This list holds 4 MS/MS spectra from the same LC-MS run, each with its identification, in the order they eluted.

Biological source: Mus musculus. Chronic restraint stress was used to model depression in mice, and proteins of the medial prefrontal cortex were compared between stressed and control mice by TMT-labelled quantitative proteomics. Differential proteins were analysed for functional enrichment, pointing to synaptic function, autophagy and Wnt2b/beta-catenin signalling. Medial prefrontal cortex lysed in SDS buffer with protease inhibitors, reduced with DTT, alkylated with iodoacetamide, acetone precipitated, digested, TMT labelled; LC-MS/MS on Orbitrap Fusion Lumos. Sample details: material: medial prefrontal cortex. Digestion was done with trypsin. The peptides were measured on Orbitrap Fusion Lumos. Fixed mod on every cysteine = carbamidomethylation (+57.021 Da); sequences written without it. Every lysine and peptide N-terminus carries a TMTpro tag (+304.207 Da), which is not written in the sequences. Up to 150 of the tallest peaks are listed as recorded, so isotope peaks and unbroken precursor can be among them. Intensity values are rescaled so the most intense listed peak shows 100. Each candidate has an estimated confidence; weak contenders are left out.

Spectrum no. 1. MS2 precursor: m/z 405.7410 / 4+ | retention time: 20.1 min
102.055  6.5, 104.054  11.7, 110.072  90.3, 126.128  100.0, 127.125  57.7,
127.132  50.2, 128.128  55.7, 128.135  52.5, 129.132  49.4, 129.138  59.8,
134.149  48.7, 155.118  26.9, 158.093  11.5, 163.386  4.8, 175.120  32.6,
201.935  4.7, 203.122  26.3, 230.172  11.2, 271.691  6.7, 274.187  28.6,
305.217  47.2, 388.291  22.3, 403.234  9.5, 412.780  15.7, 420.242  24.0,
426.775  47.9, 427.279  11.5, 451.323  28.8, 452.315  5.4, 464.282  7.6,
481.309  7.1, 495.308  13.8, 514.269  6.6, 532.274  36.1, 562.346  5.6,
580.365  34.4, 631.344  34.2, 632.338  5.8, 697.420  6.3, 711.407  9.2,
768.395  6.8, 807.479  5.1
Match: DKHVEEVR
Posterior probability: 0.99
Other possibilities: nothing close
Molecular formula: C58[13C]14H120N16[15N]4O21
Residues whose order the peaks leave open: none
Ion assignments:
ion	m/z
Imm-E	102.055
Imm-H	110.072
reporter ion	126.128
reporter ion	127.125
reporter ion	127.132
reporter ion	128.128
reporter ion	128.135
reporter ion	129.132
reporter ion	129.138
reporter ion	134.149
y1-NH3	158.093
y1	175.120
y2	274.187
tag ion	305.217
y3	403.234
b1	420.242
b2(2+)	426.775
b2(2+) isotope	427.279
b3(2+)	495.308
y4-H2O	514.269
y4	532.274
y5	631.344
y6	768.395

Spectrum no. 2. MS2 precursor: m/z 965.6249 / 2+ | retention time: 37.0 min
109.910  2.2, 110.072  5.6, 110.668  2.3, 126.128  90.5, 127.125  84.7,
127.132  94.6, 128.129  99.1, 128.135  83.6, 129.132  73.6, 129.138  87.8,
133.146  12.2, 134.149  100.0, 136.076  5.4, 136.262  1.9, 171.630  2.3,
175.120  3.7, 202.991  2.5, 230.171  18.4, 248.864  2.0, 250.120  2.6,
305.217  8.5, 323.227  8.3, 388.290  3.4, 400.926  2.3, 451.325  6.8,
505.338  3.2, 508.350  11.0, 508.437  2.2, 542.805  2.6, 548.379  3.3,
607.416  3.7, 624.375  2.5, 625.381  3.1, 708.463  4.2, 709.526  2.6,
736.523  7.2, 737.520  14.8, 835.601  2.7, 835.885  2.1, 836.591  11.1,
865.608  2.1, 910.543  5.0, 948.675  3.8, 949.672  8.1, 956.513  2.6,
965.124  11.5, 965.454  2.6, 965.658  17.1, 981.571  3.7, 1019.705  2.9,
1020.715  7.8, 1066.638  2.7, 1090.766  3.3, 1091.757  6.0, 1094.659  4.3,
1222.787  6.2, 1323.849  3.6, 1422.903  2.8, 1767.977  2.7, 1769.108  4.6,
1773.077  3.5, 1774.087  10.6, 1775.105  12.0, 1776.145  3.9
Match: KVIAAMTVGK
Posterior probability: 0.99
Other possibilities: nothing close
Molecular formula: C69[13C]21H159N15[15N]6O21S
Residues whose order the peaks leave open: none
Ion assignments:
ion	m/z
reporter ion	126.128
reporter ion	127.125
reporter ion	127.132
reporter ion	128.129
reporter ion	128.135
reporter ion	129.132
reporter ion	129.138
reporter ion	133.146
reporter ion	134.149
tag ion	305.217
y1	451.325
y2	508.350
y3	607.416
y4	708.463
a1	709.526
b1	737.520
b2	836.591
y6	910.543
b3	949.672
y7	981.571
b4	1020.715
b5	1091.757
y8	1094.659
b6	1222.787
b7	1323.849
b8	1422.903

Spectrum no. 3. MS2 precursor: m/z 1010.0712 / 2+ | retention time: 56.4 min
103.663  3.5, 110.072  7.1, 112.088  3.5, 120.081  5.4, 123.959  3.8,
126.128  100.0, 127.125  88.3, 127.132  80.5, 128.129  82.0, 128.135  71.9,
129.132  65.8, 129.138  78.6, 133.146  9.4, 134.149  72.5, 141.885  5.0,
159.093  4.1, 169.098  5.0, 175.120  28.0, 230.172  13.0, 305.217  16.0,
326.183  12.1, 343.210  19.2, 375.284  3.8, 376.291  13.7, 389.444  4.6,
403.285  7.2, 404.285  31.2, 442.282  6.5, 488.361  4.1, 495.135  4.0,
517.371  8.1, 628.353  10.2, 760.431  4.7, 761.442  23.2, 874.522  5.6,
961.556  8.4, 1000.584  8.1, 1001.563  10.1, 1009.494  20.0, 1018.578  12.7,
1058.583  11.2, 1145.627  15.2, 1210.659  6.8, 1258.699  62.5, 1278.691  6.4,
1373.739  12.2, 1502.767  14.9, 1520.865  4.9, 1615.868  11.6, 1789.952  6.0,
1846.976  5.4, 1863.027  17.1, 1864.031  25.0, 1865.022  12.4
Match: VIEDLSGPYIWVPAR
Posterior probability: 0.99
Other possibilities: nothing close
Molecular formula: C89[13C]7H148N20[15N]2O25
Residues whose order the peaks leave open: P8-Y9, P13-A14
Ion assignments:
ion	m/z
Imm-R-NH3	112.088
reporter ion	126.128
reporter ion	127.125
reporter ion	127.132
reporter ion	128.129
reporter ion	128.135
reporter ion	129.132
reporter ion	129.138
reporter ion	133.146
reporter ion	134.149
Imm-W	159.093
int(PA)	169.098
y1	175.120
tag ion	305.217
y3-NH3	326.183
y3	343.210
a1	376.291
b1	404.285
y4	442.282
b2	517.371
y5	628.353
b4	761.442
b5	874.522
b6	961.556
b7-H2O	1000.584
y8	1001.563
b7	1018.578
y9	1058.583
y10	1145.627
y11	1258.699
b9	1278.691
y12	1373.739
y13	1502.767
y14	1615.868

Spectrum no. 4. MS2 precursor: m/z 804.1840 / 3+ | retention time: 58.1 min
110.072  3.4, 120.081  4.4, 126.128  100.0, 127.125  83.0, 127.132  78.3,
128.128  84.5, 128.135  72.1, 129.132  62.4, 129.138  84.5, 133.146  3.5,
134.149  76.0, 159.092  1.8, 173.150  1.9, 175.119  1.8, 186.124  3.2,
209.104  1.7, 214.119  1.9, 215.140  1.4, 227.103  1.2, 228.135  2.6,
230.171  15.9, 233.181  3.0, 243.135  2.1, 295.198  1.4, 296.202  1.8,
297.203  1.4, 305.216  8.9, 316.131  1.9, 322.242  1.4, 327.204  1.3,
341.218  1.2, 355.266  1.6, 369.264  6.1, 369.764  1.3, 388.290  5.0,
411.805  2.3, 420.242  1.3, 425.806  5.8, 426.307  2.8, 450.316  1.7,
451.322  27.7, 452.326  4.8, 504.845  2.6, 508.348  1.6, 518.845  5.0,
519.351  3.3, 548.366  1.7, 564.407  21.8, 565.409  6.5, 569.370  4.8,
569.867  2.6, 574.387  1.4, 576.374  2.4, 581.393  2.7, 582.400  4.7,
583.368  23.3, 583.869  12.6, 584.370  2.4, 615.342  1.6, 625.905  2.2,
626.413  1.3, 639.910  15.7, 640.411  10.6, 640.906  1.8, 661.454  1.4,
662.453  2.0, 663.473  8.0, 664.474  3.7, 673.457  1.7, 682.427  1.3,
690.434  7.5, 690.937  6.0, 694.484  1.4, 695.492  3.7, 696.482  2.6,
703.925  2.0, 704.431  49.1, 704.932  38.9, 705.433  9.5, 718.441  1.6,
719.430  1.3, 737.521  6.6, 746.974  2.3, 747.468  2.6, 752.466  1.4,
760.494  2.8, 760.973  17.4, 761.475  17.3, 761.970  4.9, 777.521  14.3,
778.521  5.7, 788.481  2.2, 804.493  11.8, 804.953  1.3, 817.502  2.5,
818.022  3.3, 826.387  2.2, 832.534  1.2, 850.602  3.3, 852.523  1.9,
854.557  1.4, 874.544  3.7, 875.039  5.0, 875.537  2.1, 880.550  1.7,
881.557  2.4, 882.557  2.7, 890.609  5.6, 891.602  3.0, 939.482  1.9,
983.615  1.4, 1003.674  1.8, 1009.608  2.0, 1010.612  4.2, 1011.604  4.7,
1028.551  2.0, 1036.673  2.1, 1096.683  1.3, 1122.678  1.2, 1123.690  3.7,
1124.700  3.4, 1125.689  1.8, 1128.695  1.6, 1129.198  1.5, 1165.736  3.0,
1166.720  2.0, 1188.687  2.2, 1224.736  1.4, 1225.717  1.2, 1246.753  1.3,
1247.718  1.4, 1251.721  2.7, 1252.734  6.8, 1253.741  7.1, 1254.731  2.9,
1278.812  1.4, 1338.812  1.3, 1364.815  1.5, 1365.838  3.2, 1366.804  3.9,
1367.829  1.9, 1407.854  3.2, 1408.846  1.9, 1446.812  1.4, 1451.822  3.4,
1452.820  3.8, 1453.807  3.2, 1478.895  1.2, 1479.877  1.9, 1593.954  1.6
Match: KIWELELINVLK
Posterior probability: 0.99
Other possibilities: nothing close
Molecular formula: C96[13C]21H195N19[15N]6O27
Residues whose order the peaks leave open: none
Ion assignments:
ion	m/z
reporter ion	126.128
reporter ion	127.125
reporter ion	127.132
reporter ion	128.128
reporter ion	128.135
reporter ion	129.132
reporter ion	129.138
reporter ion	133.146
reporter ion	134.149
Imm-W	159.092
int(NV-CO)	186.124
int(NV)	214.119
int(EL-CO)	215.140
int(IN)	228.135
int(EL)	243.135
tag ion	305.216
int(WE)	316.131
int(INV)	327.204
int(LIN)	341.218
b1(2+)	369.264
b1(2+) isotope	369.764
b2(2+)	425.806
b2(2+) isotope	426.307
y1	451.322
y1 isotope	452.326
b3(2+)	518.845
b3(2+) isotope	519.351
y2	564.407
y2 isotope	565.409
b4(2+)	583.368
b4(2+) isotope	583.869
b4(2+) 2nd isotope	584.370
b5(2+)	639.910
b5(2+) isotope	640.411
y3	663.473
y3 isotope	664.474
b6(2+)	704.431
b6(2+) isotope	704.932
b6(2+) 2nd isotope	705.433
b1	737.521
b7-NH3(2+)	752.466
y4-NH3	760.494
b7(2+)	760.973
b7(2+) isotope	761.475
b7(2+) 2nd isotope	761.970
y4	777.521
y4 isotope	778.521
b2	850.602
b9(2+)	874.544
b9(2+) isotope	875.039
b9(2+) 2nd isotope	875.537
y5	890.609
b4	1165.736
b5	1278.812
b6	1407.854
b6 isotope	1408.846